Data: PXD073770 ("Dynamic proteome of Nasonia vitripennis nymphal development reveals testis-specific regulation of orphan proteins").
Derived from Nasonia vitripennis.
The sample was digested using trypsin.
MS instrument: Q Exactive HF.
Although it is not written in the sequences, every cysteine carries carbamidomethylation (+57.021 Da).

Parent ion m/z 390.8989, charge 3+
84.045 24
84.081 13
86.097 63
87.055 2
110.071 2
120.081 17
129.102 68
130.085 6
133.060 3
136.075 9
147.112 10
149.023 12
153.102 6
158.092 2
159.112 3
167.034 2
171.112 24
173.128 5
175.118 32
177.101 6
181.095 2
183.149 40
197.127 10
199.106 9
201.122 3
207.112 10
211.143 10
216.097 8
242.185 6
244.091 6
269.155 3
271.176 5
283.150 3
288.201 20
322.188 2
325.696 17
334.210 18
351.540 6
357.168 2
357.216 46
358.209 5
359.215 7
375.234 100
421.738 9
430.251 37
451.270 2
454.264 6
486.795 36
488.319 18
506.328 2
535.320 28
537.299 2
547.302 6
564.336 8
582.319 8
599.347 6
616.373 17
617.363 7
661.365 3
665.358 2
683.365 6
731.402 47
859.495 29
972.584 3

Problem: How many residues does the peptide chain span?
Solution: Peptide length = 10 residues.

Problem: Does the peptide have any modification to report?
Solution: No, there is none to report.

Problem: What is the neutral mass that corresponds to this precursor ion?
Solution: The m/z less the proton mass (1.00728), all multiplied by 3, is 1169.675 Da.

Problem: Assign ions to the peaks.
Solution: 84.045 immonium Q-NH3, 84.081 immonium K-NH3, 86.097 immonium L/I, 158.092 y1-NH3, 171.112 a2, 173.128 internal IS-CO, 175.118 y1, 181.095 b2-H2O, 183.149 internal PI-CO, 199.106 b2, 201.122 internal IS, 211.143 internal PI, 216.097 internal DQ-CO, 242.185 internal IK, 244.091 internal DQ, 269.155 b5-H2O^2+, 271.176 y2-NH3, 288.201 y2, 357.216 y9^3+, 358.209 y3-NH3, 375.234 y3, 421.738 y7-NH3^2+, 430.251 y7^2+, 454.264 internal PIKD, 486.795 y8^2+, 488.319 y4, 535.320 y9^2+, 537.299 b5-H2O, 582.319 internal PIKDQ, 599.347 y5-NH3, 616.373 y5, 665.358 b6-H2O, 683.365 b6, 731.402 y6, 859.495 y7, 972.584 y8

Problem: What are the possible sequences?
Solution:
1) TPIKDQISIR (near certain)